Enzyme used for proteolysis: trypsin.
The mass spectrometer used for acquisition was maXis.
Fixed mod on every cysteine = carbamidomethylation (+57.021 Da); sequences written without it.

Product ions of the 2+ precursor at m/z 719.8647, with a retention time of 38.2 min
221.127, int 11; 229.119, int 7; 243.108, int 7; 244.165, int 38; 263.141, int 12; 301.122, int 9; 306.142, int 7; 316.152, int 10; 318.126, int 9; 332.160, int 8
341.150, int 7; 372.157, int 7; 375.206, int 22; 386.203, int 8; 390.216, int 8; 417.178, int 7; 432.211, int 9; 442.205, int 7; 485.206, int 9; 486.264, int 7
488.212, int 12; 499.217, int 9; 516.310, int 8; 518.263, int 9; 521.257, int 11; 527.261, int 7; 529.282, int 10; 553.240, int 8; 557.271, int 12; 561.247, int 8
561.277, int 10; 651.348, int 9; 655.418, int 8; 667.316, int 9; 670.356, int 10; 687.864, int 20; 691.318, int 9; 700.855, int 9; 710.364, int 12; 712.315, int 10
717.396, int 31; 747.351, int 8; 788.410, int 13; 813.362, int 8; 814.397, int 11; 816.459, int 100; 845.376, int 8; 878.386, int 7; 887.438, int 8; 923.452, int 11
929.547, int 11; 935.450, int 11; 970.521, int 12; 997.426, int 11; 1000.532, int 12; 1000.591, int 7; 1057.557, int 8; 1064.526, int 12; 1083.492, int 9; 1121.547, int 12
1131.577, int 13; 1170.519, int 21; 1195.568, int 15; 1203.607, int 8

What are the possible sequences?
GLFSVM[Oxidation]HYLMPK
Probability: 0.99

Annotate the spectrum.
244.17 (y2); 375.21 (y3); 386.20 (y6-NH3^2+); 486.26 (b5-H2O); 529.28 (y9-CH4SO^2+); 561.25 (M[Oxidation]HYL internal); 561.28 (y9^2+); 651.35 (y5); 687.86 (parent-CH4SO^2+); 788.41 (y6); 887.44 (b8-CH4SO); 935.45 (y7); 970.52 (y8-CH4SO); 1064.53 (b9); 1121.55 (y9); 1195.57 (b10)